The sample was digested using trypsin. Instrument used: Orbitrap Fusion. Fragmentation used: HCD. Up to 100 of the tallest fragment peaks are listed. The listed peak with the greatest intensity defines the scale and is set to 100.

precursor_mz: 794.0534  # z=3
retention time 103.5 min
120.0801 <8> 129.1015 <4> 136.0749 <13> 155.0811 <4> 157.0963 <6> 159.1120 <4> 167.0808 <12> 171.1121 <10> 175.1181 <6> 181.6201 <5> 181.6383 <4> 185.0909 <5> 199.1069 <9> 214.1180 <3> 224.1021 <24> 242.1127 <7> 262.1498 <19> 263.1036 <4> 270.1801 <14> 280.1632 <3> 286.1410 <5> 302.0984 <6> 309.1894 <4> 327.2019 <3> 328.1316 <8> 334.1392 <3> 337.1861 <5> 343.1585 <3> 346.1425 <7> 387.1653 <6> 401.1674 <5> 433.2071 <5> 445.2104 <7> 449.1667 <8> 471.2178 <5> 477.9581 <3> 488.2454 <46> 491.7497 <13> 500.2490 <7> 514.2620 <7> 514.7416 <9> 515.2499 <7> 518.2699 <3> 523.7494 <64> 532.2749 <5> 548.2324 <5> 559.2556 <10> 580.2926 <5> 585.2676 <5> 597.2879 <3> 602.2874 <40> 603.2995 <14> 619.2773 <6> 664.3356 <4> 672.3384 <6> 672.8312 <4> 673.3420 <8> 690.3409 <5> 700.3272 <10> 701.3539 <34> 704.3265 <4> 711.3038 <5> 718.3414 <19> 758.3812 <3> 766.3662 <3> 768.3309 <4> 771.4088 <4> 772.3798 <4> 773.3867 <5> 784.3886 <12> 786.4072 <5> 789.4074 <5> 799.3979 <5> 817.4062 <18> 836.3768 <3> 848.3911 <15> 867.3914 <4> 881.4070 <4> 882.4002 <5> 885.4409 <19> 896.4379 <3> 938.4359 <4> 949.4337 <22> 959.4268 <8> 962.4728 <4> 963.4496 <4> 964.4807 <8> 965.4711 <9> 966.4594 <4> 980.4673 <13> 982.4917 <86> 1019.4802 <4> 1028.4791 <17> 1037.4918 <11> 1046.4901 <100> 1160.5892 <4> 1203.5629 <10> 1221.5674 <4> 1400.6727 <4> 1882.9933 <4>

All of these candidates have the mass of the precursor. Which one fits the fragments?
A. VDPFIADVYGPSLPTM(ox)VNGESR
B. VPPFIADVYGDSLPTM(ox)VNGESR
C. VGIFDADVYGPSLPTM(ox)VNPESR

Candidate C.

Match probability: 0.99
Fragment matches:
ion	m/z
immonium F	120.0801
a2	129.1015
immonium Y	136.0749
GP internal	155.0811
b2	157.0963
PS-H2O internal	167.0808
GI internal	171.1121
y1	175.1181
PS internal	185.0909
PT internal	199.1069
VN internal	214.1180
GPS-H2O internal	224.1021
GPS internal	242.1127
y2	262.1498
FD internal	263.1036
b3	270.1801
ADV internal	286.1410
DAD internal	302.0984
PTM(ox)-H2O internal	328.1316
FDA internal	334.1392
PTM(ox) internal	346.1425
DADV internal	401.1674
GIFD internal	433.2071
PTM(ox)V internal	445.2104
FDAD internal	449.1667
y4-NH3	471.2178
y4	488.2454
y9-CH4SO 2+	491.7497
b5-H2O	514.2620
y9-H2O 2+	514.7416
y9 2+	523.7494
b5	532.2749
PTM(ox)VN internal	559.2556
y10 2+	580.2926
y5	602.2874
y12 2+	672.3384
a7	690.3409
b7-H2O	700.3272
y6	701.3539
y19 3+	704.3265
b7	718.3414
y7-CH4SO	784.3886
a8	789.4074
b8-H2O	799.3979
b8	817.4062
y7	848.3911
y8-CH4SO	885.4409
y8	949.4337
b9	980.4673
y9-CH4SO	982.4917
b10-H2O	1019.4802
y9-H2O	1028.4791
b10	1037.4918
y9	1046.4901
b12-H2O	1203.5629
b12	1221.5674
y13	1400.6727